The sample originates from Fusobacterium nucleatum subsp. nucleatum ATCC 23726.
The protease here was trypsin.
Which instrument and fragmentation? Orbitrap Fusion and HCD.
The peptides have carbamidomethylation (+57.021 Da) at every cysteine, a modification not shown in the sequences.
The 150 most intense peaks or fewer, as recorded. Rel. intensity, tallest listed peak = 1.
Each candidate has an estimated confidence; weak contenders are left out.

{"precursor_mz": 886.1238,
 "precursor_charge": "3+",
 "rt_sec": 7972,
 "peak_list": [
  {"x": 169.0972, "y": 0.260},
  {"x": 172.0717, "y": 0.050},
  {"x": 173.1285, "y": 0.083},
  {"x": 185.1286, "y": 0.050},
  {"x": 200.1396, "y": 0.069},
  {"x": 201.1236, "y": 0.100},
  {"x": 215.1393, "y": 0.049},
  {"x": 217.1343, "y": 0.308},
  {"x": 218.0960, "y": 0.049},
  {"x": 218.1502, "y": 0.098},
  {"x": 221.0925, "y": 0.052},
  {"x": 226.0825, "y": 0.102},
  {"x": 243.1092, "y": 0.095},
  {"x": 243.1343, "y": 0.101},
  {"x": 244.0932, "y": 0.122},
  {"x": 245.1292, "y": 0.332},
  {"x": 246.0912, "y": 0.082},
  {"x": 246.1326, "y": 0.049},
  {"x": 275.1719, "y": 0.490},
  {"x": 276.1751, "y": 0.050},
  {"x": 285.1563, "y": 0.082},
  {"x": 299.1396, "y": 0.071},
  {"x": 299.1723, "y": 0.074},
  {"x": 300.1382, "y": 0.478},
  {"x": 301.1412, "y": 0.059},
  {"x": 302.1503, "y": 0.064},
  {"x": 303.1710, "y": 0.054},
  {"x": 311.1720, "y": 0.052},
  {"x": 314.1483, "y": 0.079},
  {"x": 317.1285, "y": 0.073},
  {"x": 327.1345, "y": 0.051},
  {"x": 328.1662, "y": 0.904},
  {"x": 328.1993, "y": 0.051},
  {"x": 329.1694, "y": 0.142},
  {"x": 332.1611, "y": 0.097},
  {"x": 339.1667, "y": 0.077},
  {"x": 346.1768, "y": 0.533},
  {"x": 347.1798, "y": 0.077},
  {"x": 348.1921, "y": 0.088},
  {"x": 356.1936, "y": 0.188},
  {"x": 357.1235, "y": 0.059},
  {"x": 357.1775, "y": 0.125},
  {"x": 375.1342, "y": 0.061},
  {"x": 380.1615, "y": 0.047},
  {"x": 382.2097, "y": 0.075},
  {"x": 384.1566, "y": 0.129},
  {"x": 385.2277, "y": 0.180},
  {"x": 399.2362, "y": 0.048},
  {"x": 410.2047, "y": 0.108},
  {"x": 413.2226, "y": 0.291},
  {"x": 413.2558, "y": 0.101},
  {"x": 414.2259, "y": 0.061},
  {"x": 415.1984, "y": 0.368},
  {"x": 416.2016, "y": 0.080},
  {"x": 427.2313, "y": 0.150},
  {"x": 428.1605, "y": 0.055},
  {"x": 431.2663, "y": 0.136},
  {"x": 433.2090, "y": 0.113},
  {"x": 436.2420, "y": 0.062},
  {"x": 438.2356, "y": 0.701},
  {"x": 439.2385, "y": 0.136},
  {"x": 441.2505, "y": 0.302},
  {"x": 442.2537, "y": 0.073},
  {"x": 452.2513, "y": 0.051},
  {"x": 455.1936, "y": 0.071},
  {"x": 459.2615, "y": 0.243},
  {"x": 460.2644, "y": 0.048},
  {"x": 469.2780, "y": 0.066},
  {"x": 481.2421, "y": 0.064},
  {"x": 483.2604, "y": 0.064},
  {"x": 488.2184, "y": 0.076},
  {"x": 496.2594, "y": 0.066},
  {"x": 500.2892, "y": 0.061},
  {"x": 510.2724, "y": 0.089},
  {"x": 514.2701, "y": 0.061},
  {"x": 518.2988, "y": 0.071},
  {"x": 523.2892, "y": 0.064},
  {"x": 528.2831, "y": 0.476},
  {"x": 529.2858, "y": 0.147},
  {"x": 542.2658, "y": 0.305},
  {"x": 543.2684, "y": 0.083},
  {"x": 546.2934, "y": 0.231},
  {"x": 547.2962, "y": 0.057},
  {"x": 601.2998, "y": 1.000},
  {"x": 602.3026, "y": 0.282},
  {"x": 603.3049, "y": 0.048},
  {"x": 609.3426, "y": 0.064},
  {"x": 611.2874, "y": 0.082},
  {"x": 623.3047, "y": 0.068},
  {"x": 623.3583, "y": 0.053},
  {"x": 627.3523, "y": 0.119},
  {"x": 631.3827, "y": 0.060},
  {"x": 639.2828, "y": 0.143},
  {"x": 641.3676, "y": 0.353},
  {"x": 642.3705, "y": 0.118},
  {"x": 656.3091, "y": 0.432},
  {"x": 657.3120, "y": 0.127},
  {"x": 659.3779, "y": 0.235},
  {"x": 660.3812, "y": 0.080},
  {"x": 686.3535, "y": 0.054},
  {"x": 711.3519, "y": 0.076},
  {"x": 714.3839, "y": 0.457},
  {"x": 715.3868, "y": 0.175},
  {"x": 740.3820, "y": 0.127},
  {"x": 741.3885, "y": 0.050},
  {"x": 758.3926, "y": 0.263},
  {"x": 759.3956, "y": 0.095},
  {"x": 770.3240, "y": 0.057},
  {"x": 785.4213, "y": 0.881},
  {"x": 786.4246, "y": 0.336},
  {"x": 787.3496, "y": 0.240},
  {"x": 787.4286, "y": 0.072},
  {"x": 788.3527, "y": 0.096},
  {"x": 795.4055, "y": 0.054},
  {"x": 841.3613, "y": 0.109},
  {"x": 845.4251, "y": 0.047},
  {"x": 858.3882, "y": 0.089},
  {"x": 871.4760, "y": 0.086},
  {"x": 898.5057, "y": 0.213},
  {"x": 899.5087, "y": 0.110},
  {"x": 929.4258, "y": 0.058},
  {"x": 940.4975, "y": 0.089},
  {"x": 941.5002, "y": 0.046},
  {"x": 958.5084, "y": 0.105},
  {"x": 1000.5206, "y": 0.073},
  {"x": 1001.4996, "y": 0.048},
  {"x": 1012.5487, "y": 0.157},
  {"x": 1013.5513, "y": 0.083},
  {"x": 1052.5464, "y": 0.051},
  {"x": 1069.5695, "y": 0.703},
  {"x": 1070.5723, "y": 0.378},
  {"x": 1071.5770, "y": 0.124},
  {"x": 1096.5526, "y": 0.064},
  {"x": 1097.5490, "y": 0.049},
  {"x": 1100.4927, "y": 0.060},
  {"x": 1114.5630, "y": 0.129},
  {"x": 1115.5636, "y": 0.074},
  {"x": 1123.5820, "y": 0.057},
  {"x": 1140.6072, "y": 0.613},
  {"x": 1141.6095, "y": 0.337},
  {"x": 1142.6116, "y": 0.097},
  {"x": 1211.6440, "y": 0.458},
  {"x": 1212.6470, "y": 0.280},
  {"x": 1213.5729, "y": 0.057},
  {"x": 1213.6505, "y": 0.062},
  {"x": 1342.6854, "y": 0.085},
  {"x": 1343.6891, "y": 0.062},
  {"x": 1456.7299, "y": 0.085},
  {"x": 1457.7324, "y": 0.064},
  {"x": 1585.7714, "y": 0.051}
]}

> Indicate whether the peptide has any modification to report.
No modification to report.

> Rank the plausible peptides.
{"ISPFTIPAMIENMAAGNIAIYYGAK": "almost certain"}

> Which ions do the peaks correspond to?
218.1502 y2 | 275.1719 y3 | 438.2356 y4 | 601.2998 y5 | 714.3839 y6 | 785.4213 y7 | 898.5057 y8 | 1012.5487 y9 | 1069.5695 y10 | 1140.6072 y11 | 1211.6440 y12 | 1342.6854 y13 | 1456.7299 y14 | 1585.7714 y15 | 201.1236 b2 | 546.2934 b5 | 659.3779 b6 | 958.5084 b9 | 200.1396 y2-H2O | 1052.5464 y10-NH3 | 1123.5820 y11-NH3 | 427.2313 b4-H2O | 528.2831 b5-H2O | 641.3676 b6-H2O | 940.4975 b9-H2O | 173.1285 a2 | 518.2988 a5 | 631.3827 a6 | 169.0972 int PA | 172.0717 int GN | 185.1286 int IA | 215.1393 int TI | 217.1343 int PF-CO | 218.0960 int NM-CO | 221.0925 int YG | 226.0825 int EN-H2O | 243.1092 int AGN | 243.1343 int IE | 244.0932 int EN | 245.1292 int PF | 246.0912 int NM | 285.1563 int GNI | 299.1396 int YY-CO | 299.1723 int NIA | 300.1382 int PAM | 314.1483 int AAGN | 317.1285 int NMA | 327.1345 int YY | 328.1662 int PFT-H2O | 332.1611 int SPF | 339.1667 int IEN-H2O | 346.1768 int PFT | 348.1921 int AIY | 356.1936 int AGNI | 357.1235 int ENM-H2O | 357.1775 int IEN | 375.1342 int ENM | 384.1566 int YYG | 413.2226 int IPAM | 433.2090 int SPFT | 455.1936 int YYGA | 459.2615 int PFTI | 488.2184 int MIEN | 542.2658 int PAMIE | 627.3523 int PFTIPA | 656.3091 int PAMIEN | 246.1326 int PF isotope | 276.1751 y3 isotope | 301.1412 int PAM isotope | 329.1694 int PFT-H2O isotope | 347.1798 int PFT isotope | 414.2259 int IPAM isotope | 439.2385 y4 isotope | 460.2644 int PFTI isotope | 529.2858 b5-H2O isotope | 543.2684 int PAMIE isotope | 547.2962 b5 isotope | 602.3026 y5 isotope | 603.3049 y5 2nd isotope | 642.3705 b6-H2O isotope | 657.3120 int PAMIEN isotope | 660.3812 b6 isotope | 715.3868 y6 isotope | 786.4246 y7 isotope | 787.4286 y7 2nd isotope | 899.5087 y8 isotope | 941.5002 b9-H2O isotope | 1013.5513 y9 isotope | 1070.5723 y10 isotope | 1071.5770 y10 2nd isotope | 1141.6095 y11 isotope | 1142.6116 y11 2nd isotope | 1212.6470 y12 isotope | 1213.6505 y12 2nd isotope | 1343.6891 y13 isotope | 1457.7324 y14 isotope